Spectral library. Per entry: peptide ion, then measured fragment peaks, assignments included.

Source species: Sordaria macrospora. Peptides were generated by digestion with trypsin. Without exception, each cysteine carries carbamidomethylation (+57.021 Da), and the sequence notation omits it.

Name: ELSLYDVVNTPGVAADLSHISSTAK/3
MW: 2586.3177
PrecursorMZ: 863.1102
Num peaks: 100
183.111 3
197.130 4
200.139 21 y2-H2O
201.124 6 y2-NH3
214.118 3 VN internal
215.103 3 DV internal
215.139 13 a2
225.124 2 b2-H2O
228.134 18 GVA internal
233.164 4
243.134 9 b2
254.150 3 PGV internal
258.146 2
261.161 4
276.157 3
279.096 4 YD internal
294.144 6
296.195 2
301.828 7
312.154 14 b3-H2O
324.192 2
330.165 9 b3
340.188 2
341.218 15
348.156 2
375.224 4
378.168 4 YDV internal
379.235 4
392.183 3 LYD internal
397.246 4
407.230 5
415.258 2
425.239 10 b4-H2O
431.187 5
447.223 3
470.262 3
479.215 4 SLYD internal
486.256 3
493.263 6 y5
503.282 8
511.252 4 PGVAAD internal
529.262 3
560.303 5
588.303 2 b5-H2O
606.341 4 y6
616.366 4
629.327 3
647.349 6
675.308 2
703.330 2 b6-H2O
704.347 2
721.344 2 b6
727.887 6
743.406 4 y7
748.390 10
779.428 7
802.399 2 b7-H2O
819.461 2
820.426 2
826.422 3 y17-NH3^2+
830.442 7 y8
835.438 4
845.472 6
846.455 5
861.478 3
884.965 2
894.450 10
943.520 8 y9
961.490 2
976.508 4
1004.500 3
1005.489 4
1022.513 11
1058.548 9 y10
1064.520 2 y21-NH3^2+
1073.537 3
1092.508 2
1110.510 2
1129.588 15 y11
1134.574 3 b10
1169.583 11
1200.620 26 y12
1230.630 1
1248.628 5
1256.619 30
1356.704 5 y14
1367.645 5
1385.659 28
1436.743 2 y15-NH3
1453.763 100 y15
1498.728 16
1554.821 17 y16
1650.833 5 y17-H2O
1651.859 2
1668.855 3 y17
1686.864 2
1687.856 5
1708.848 13
1750.920 6 y18-NH3
1767.920 7 y18
Conf.: almost certain, 99%

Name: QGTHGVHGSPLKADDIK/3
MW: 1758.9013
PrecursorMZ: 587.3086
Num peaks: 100
126.453 3
129.102 100 y1-H2O
130.086 21 y1-NH3
136.076 16
147.113 42 y1
158.092 1 a2
168.077 3 b2-H2O
183.149 4 PL-CO internal
198.463 2
201.124 2
211.143 2 PL internal
218.150 7
226.154 2
240.133 2
242.186 9 y2-H2O
247.107 2
259.091 2
260.197 68 y2
269.124 1 b3-H2O
282.119 2 HGS internal
302.098 2 ADD internal
317.220 3
336.175 2
336.665 9
339.240 3 PLK internal
350.171 2 b7-H2O^2+
350.661 3 b7-NH3^2+
369.173 1
375.224 5 y3
378.681 1 b8-H2O^2+
379.172 9 b8-NH3^2+
399.681 2
407.167 6 b4-NH3
410.527 2
413.188 3
413.684 4
422.690 11 b9-NH3^2+
430.191 13 KADD internal
450.264 7 y8^2+
463.206 1 b5-H2O
464.190 7 b5-NH3
490.253 3 y4
513.273 3
513.756 3
522.281 2 y10^2+
523.601 2
534.274 2
535.265 3
543.277 6 y5-H2O
552.290 1
555.294 2
561.287 8 y5
562.276 10 b6-H2O
563.260 13 b6-NH3
581.301 8 parent-H2O^3+
581.632 15 parent-NH3^3+
590.823 3 y11^2+
593.307 2
640.333 15 PLKADD internal
657.828 2
658.316 2
668.868 2 y13^2+
672.319 3
684.840 3 b14-NH3^2+
689.381 15 y6
699.341 3 b7-H2O
700.311 6 b7-NH3
717.363 2
722.356 10
727.362 2
732.849 3
733.342 7
742.352 17 b15-NH3^2+
753.408 7
757.353 2 b8-NH3
784.386 5
787.911 2 y15^2+
798.389 3 b16-H2O^2+
802.460 7 y7
816.403 4
825.374 3
826.356 9
843.379 3 b9-H2O
844.367 15 b9-NH3
863.397 2
897.445 2
899.527 24 y8
917.442 2
921.440 4
928.446 3
946.432 4
1026.519 3
1043.559 8 y10
1053.523 5 b11-H2O
1054.499 15 b11-NH3
1071.531 3 b11
1077.521 3
1482.692 22 b15-H2O
1542.758 5
1723.868 8
Conf.: almost certain, 99%

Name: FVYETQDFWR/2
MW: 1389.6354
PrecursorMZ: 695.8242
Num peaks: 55
110.071 2
120.081 67 imm F
126.469 1
129.102 15
136.076 37 imm Y
147.113 3
157.096 5
175.119 9 y1
177.102 5
186.124 2
202.086 1
214.118 7
219.149 78 a2
235.143 3
247.143 30 b2
265.117 12 YE-CO internal
293.112 11 YE internal
301.838 3
317.176 3
327.200 1
333.180 5
344.171 1 y2-NH3
361.198 6 y2
365.185 2
376.150 1
394.164 1
410.204 3 b3
432.242 3
491.243 1 y3-NH3
508.266 21 y3
525.272 2
545.332 1
606.266 1 y4-NH3
623.295 12 y4
708.389 1
733.345 2 y5-H2O
734.326 3 y5-NH3
751.350 13 y5
755.485 2
779.427 1
834.383 2 y6-H2O
852.398 54 y6
866.455 5
963.422 10 y7-H2O
981.442 35 y7
1029.524 1
1030.532 8
1100.491 1
1108.461 1
1126.490 5 y8-H2O
1127.472 2 y8-NH3
1144.504 100 y8
1145.488 3
1234.603 4
1243.567 4 y9
Conf.: almost certain, 99%